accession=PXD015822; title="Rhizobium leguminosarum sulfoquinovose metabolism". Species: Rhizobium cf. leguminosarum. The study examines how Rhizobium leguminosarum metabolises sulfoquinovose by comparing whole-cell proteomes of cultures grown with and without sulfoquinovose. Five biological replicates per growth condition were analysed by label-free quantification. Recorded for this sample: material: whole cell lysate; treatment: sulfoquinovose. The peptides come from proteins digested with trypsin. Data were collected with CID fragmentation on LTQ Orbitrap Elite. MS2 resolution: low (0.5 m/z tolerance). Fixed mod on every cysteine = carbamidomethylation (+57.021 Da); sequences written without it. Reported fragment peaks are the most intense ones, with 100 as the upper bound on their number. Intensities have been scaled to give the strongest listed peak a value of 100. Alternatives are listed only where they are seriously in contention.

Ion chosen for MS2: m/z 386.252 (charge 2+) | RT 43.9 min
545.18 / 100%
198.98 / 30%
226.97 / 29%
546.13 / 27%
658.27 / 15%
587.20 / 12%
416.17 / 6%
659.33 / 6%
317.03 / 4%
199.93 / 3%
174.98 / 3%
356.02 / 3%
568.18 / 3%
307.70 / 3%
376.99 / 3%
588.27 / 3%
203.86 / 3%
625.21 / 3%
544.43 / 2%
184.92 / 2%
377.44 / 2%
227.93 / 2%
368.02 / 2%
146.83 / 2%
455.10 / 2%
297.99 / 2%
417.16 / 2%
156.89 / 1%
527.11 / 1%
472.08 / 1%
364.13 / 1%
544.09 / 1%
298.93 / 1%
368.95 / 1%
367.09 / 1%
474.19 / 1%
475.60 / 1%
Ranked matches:
1) LLEVIGK: 0.99
PTMs: none; Explained intensity: 82%; Bonds covered: 6 of 6; Neutral mass: 770.489 Da
Annotation:
146.83 → y1
198.98 → a2
203.86 → y2
226.97 → b2
317.03 → y3
356.02 → b3
416.17 → y4
417.16 → y4 M+1
455.10 → b4
545.18 → y5
546.13 → y5 M+1
568.18 → b5
625.21 → b6
658.27 → y6
659.33 → y6 M+1